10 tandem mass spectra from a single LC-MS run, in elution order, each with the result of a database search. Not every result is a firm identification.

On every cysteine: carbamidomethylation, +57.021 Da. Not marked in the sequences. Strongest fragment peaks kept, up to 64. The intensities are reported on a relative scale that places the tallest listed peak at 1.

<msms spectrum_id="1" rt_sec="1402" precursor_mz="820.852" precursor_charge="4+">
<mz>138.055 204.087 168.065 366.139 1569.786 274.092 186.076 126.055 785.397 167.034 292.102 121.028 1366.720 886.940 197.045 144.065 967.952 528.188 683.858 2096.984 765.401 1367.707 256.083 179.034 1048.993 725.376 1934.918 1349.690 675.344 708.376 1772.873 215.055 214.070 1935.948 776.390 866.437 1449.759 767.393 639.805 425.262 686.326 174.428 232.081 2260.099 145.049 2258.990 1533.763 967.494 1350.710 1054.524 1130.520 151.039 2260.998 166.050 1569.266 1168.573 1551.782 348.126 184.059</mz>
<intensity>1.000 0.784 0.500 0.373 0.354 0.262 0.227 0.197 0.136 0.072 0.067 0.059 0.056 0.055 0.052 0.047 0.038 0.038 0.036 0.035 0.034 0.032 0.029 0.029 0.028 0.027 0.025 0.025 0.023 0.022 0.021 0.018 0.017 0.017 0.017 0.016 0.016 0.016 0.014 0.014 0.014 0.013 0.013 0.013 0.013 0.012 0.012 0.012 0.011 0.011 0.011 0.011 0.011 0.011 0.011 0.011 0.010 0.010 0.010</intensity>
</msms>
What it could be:
  VVN[Glycan:HexNAc4Hex5NeuAc1]STTGPGEHLR, probability 90%
Protein match: Thrombospondin-1 (THBS1, P07996) | Organism: Homo sapiens | Stretches of unproven order: P8-E10, H11-R13
Annotated peaks:
138.055 → HexNAc fragment oxonium
204.087 → HexNAc oxonium
168.065 → HexNAc-2H2O oxonium
366.139 → HexHexNAc oxonium
1569.786 → Y1
274.092 → NeuAc-H2O oxonium
186.076 → HexNAc-H2O oxonium
785.397 → Y1^2+
292.102 → NeuAc oxonium
1366.720 → Y0
886.940 → Y2^2+
144.065 → HexNAc fragment oxonium
967.952 → Y3^2+
528.188 → Hex2HexNAc oxonium
683.858 → Y0^2+
2096.984 → Y4
765.401 → y7
1048.993 → Y4^2+
1934.918 → Y3
708.376 → y6
1772.873 → Y2
866.437 → y8
425.262 → y3
967.494 → y9
1054.524 → y10
1168.573 → y11

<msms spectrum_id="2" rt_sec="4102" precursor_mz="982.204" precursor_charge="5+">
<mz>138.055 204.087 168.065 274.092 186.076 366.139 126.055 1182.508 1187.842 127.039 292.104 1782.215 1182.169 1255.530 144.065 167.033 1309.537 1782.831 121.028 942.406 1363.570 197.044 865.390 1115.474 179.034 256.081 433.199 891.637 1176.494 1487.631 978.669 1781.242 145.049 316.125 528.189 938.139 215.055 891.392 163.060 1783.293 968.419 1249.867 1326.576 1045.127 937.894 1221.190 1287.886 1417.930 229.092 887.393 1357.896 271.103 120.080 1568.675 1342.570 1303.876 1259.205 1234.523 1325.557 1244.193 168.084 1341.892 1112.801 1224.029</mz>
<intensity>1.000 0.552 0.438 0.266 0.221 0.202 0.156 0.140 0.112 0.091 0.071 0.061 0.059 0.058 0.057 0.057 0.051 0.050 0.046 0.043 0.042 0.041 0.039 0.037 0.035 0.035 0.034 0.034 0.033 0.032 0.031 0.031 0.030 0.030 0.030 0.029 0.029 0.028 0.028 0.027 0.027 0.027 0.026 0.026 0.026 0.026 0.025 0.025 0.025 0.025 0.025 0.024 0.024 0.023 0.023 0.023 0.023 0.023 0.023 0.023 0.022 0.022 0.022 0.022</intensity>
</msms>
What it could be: no confident match

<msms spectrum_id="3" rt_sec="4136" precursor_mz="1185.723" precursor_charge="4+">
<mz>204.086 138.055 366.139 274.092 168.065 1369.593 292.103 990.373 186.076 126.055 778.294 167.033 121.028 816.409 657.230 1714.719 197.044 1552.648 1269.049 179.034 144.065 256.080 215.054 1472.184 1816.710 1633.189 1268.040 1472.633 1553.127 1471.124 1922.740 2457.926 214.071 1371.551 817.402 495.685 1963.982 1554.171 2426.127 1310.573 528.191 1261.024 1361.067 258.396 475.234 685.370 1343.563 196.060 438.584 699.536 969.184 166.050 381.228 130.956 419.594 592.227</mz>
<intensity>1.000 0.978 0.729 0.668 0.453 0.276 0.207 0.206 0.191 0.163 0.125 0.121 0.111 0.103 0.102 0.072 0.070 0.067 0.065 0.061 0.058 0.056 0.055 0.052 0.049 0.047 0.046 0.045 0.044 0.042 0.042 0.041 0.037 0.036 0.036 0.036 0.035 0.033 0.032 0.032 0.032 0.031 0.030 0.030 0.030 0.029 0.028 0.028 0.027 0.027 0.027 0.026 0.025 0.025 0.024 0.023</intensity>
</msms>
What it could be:
  KVSCPIMPCSN[Glycan:HexNAc4Hex5NeuAc2]ATVPDGECCPR, probability 90%
Protein match: Thrombospondin-1 (THBS1, P07996) | Organism: Homo sapiens | Stretches of unproven order: K1-C4, P5-I6, P8-V14, P15-D16, G17-E18, C19-R22
Annotated peaks:
204.086 → HexNAc oxonium
138.055 → HexNAc fragment oxonium
366.139 → HexHexNAc oxonium
274.092 → NeuAc-H2O oxonium
168.065 → HexNAc-2H2O oxonium
1369.593 → Y1^2+
292.103 → NeuAc oxonium
990.373 → y8
186.076 → HexNAc-H2O oxonium
778.294 → y6
816.409 → b7
657.230 → HexHexNAcNeuAc oxonium
144.065 → HexNAc fragment oxonium
1633.189 → Y4^2+
1268.040 → Y0^2+
1471.124 → Y2^2+
495.685 → y8^2+
528.191 → Hex2HexNAc oxonium
475.234 → b4
685.370 → b6
592.227 → y4

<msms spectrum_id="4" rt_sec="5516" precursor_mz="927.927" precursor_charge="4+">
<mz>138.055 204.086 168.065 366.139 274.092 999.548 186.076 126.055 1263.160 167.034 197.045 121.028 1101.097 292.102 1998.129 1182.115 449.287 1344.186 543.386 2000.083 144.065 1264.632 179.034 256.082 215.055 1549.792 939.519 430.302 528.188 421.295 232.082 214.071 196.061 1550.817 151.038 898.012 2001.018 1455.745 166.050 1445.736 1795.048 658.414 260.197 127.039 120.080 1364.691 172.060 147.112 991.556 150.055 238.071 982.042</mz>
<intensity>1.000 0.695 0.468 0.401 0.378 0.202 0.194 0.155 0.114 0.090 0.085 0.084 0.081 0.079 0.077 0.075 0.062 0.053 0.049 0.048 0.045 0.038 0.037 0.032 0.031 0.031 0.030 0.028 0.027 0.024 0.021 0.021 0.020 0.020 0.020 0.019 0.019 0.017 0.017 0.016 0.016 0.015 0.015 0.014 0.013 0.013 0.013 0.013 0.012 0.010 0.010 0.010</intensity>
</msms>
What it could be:
  VVLHPN[Glycan:HexNAc4Hex5NeuAc1]YSQVDIGLIK, probability 90%
Protein match: Haptoglobin (HP, P00738) | Organism: Homo sapiens | Stretches of unproven order: V1-H4, P5-V10, G13-L14
Annotated peaks:
138.055 → HexNAc fragment oxonium
204.086 → HexNAc oxonium
168.065 → HexNAc-2H2O oxonium
366.139 → HexHexNAc oxonium
274.092 → NeuAc-H2O oxonium
999.548 → Y1^2+
186.076 → HexNAc-H2O oxonium
1101.097 → Y2^2+
292.102 → NeuAc oxonium
1182.115 → Y3^2+
449.287 → b4
543.386 → y5
144.065 → HexNAc fragment oxonium
430.302 → y4
528.188 → Hex2HexNAc oxonium
421.295 → a4
898.012 → Y0^2+
658.414 → y6
260.197 → y2
147.112 → y1

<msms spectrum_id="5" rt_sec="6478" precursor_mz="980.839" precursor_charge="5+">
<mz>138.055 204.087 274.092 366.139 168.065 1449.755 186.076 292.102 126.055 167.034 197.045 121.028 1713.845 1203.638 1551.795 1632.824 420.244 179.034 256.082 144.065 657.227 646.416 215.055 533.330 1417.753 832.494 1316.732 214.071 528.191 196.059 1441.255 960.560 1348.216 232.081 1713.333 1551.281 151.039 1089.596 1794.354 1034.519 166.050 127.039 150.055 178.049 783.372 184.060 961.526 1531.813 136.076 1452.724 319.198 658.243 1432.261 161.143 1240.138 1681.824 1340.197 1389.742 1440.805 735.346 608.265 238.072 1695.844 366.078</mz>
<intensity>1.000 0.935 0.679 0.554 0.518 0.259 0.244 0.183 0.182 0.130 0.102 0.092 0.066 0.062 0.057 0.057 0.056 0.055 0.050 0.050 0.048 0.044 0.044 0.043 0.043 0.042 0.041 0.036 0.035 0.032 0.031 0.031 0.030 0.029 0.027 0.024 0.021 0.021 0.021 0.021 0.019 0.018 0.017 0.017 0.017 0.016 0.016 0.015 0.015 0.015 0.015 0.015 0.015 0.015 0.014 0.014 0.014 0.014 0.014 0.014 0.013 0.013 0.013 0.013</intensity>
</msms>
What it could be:
  M[Oxidation]VSHHN[Glycan:HexNAc4Hex5NeuAc2]LTTGATLINEQWLLTTAK, probability 90%
Stretches of unproven order: M1-H5, N6-L13, T22-K24
Annotated peaks:
138.055 → HexNAc fragment oxonium
204.087 → HexNAc oxonium
274.092 → NeuAc-H2O oxonium
366.139 → HexHexNAc oxonium
168.065 → HexNAc-2H2O oxonium
1449.755 → Y1^2+
186.076 → HexNAc-H2O oxonium
292.102 → NeuAc oxonium
1713.845 → Y4^2+ isotope
1203.638 → y10
1551.795 → Y2^2+ isotope
420.244 → y4
144.065 → HexNAc fragment oxonium
657.227 → HexHexNAcNeuAc oxonium
646.416 → y6
533.330 → y5
832.494 → y7
1316.732 → y11
528.191 → Hex2HexNAc oxonium
960.560 → y8
1348.216 → Y0^2+
1713.333 → Y4^2+
1551.281 → Y2^2+
1089.596 → y9
1794.354 → Y5^2+
1034.519 → Y2^3+
319.198 → y3
608.265 → b5

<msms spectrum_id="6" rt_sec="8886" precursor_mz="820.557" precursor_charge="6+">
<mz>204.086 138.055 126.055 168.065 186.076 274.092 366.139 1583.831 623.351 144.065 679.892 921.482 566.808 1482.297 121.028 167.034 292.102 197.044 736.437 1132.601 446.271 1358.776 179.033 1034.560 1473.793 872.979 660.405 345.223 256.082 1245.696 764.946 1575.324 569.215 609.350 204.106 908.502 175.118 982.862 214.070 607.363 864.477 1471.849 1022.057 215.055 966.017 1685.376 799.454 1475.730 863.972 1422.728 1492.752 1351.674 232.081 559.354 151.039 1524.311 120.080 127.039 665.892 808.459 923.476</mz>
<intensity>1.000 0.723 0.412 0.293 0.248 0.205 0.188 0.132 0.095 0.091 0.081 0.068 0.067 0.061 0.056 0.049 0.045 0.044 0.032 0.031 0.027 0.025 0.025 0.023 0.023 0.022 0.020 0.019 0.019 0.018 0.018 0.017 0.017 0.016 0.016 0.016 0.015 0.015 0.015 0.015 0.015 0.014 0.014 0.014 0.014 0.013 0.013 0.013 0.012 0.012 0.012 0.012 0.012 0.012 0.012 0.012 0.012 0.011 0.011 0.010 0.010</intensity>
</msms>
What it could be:
  LSLHRPALEDLLLGSEAN[Glycan:HexNAc5Hex4NeuAc1]LTCTLTGLR, probability 90%
Stretches of unproven order: L1-R5, P6-D10, T20-C21, G25-L26
Annotated peaks:
204.086 → HexNAc oxonium
138.055 → HexNAc fragment oxonium
168.065 → HexNAc-2H2O oxonium
186.076 → HexNAc-H2O oxonium
274.092 → NeuAc-H2O oxonium
366.139 → HexHexNAc oxonium
1583.831 → Y1^2+
623.351 → b11^2+
144.065 → HexNAc fragment oxonium
679.892 → b12^2+
921.482 → y8
566.808 → b10^2+
1482.297 → Y0^2+
292.102 → NeuAc oxonium
736.437 → b13^2+
1132.601 → b10
446.271 → y4
1358.776 → b12
1034.560 → y9
872.979 → b16^2+
660.405 → y6
345.223 → y3
1245.696 → b11
764.946 → b14^2+
908.502 → b17^2+
175.118 → y1
607.363 → b5
864.477 → b16-NH3^2+
1471.849 → b13
1022.057 → b19^2+
1685.376 → Y2^2+
799.454 → b15-H2O^2+
1475.730 → y14-NH3
863.972 → b16-H2O^2+
1492.752 → y14
559.354 → y5
808.459 → b15^2+

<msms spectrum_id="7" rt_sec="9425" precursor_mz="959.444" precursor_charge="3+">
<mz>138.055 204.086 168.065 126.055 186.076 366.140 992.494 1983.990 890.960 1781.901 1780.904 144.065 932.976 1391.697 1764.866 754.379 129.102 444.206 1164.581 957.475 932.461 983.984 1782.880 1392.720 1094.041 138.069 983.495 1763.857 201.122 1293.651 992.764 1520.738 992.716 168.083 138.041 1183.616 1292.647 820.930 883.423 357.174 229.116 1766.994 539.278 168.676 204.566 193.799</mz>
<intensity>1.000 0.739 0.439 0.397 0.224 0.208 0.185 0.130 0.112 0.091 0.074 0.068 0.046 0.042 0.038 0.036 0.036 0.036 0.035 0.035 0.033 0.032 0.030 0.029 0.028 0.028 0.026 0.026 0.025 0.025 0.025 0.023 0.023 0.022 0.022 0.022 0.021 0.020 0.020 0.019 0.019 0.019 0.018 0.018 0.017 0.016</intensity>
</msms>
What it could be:
  DLQSLEDILHQVEN[Glycan:HexNAc3Hex3]K, probability 90%
Protein match: Fibrinogen gamma chain (FGG, P02679) | Organism: Homo sapiens | Stretches of unproven order: D1-L2, L5-L9, N14-K15
Annotated peaks:
138.055 → HexNAc fragment oxonium
204.086 → HexNAc oxonium
168.065 → HexNAc-2H2O oxonium
186.076 → HexNAc-H2O oxonium
366.140 → HexHexNAc oxonium
992.494 → Y1^2+
1781.901 → Y0 isotope
1780.904 → Y0
144.065 → HexNAc fragment oxonium
1391.697 → b12
754.379 → y6
129.102 → y1-H2O
444.206 → b4
1164.581 → b10
201.122 → a2
1293.651 → b11 isotope
1520.738 → b13
1292.647 → b11
357.174 → b3
229.116 → b2
539.278 → b5-H2O

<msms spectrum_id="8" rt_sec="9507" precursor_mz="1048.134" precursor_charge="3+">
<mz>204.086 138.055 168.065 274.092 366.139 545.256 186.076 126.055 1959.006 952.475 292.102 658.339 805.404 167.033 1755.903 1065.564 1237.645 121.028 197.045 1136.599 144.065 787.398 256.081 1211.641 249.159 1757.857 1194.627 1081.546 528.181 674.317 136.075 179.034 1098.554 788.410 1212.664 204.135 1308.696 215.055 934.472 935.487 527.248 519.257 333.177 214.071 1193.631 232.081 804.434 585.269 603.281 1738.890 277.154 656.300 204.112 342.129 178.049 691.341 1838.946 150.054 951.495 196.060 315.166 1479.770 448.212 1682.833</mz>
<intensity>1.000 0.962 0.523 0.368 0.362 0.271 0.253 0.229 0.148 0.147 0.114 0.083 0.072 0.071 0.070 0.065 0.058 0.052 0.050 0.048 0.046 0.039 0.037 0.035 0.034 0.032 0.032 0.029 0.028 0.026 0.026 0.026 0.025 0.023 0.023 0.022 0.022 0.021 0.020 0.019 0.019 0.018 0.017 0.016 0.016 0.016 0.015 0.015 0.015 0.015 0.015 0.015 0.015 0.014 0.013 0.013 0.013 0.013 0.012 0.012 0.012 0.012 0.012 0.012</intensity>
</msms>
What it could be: none found

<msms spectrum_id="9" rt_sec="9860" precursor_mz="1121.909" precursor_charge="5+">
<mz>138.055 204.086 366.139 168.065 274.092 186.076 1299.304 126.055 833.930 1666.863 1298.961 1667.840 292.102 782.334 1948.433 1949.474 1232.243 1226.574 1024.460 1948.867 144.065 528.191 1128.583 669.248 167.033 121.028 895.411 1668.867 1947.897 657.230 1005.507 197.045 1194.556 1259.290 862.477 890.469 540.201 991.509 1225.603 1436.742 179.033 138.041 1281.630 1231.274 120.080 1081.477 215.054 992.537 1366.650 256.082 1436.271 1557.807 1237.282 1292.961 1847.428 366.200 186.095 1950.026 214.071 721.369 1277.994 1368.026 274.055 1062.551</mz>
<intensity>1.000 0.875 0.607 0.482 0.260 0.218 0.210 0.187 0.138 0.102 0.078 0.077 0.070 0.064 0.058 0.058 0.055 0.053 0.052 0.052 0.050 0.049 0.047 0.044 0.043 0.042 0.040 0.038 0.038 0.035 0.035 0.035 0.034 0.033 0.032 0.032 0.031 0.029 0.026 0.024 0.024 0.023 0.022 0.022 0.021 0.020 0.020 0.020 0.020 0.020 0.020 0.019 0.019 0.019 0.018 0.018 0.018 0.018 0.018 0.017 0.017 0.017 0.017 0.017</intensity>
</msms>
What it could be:
  ADTHDEILEGLNFN[Glycan:HexNAc4Hex5NeuAc1]LTEIPEAQIHEGFQELLR, probability 90%
Protein match: Alpha-1-antitrypsin (SERPINA1, P01009) | Organism: Homo sapiens | Stretches of unproven order: A1-D5, N12-L15, T16-E17, P19-I23, G26-R32
Annotated peaks:
138.055 → HexNAc fragment oxonium
204.086 → HexNAc oxonium
366.139 → HexHexNAc oxonium
168.065 → HexNAc-2H2O oxonium
274.092 → NeuAc-H2O oxonium
186.076 → HexNAc-H2O oxonium
1299.304 → Y1^3+ isotope
833.930 → y14^2+
1666.863 → y14
1298.961 → Y1^3+
292.102 → NeuAc oxonium
782.334 → b7
1024.460 → b9
144.065 → HexNAc fragment oxonium
528.191 → Hex2HexNAc oxonium
1128.583 → y9
669.248 → b6
895.411 → b8
657.230 → HexHexNAcNeuAc oxonium
1005.507 → y17^2+
1194.556 → b11
862.477 → y7
890.469 → y15^2+
540.201 → b5
991.509 → y8
1231.274 → Y0^3+
120.080 → immonium F
1081.477 → b10
1366.650 → Y2^3+

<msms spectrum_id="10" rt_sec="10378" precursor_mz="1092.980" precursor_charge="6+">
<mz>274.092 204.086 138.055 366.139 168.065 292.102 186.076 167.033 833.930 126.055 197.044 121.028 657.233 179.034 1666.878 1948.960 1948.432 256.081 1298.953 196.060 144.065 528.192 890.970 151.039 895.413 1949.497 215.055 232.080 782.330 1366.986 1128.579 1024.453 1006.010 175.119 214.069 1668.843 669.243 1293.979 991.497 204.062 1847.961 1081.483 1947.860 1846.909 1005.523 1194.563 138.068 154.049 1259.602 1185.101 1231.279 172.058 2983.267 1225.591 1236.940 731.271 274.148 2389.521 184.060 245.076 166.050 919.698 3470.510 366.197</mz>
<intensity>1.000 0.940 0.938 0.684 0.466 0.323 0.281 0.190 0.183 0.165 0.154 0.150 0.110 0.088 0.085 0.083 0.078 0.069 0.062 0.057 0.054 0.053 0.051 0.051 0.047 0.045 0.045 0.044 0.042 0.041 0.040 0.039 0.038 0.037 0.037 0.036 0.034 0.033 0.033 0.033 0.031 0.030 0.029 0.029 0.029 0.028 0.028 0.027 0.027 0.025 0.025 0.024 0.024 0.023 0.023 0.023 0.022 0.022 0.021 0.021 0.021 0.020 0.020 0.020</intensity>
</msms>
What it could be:
  ADTHDEILEGLNFN[Glycan:HexNAc5Hex6NeuAc3]LTEIPEAQIHEGFQELLR, probability 90%
Protein match: Alpha-1-antitrypsin (SERPINA1, P01009) | Organism: Homo sapiens | Stretches of unproven order: A1-E6, N12-L15, T16-I18, P19-I23, H24-L31
Annotated peaks:
274.092 → NeuAc-H2O oxonium
204.086 → HexNAc oxonium
138.055 → HexNAc fragment oxonium
366.139 → HexHexNAc oxonium
168.065 → HexNAc-2H2O oxonium
292.102 → NeuAc oxonium
186.076 → HexNAc-H2O oxonium
833.930 → y14^2+
657.233 → HexHexNAcNeuAc oxonium
1298.953 → Y1^3+
144.065 → HexNAc fragment oxonium
528.192 → Hex2HexNAc oxonium
895.413 → b8
782.330 → b7
1128.579 → y9
1024.453 → b9
175.119 → y1
669.243 → b6
1081.483 → b10
1005.523 → y17^2+
1194.563 → b11
1231.279 → Y0^3+
245.076 → int. DE

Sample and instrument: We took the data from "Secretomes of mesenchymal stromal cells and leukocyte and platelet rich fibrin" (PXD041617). Sample origin: Homo sapiens. Recorded for this sample: material: L-PRF conditioned medium; extract: conditioned medium, 3 kDa ultrafiltration. Protease: trypsin. The instrument was LTQ Orbitrap Elite, and the fragmentation method was HCD.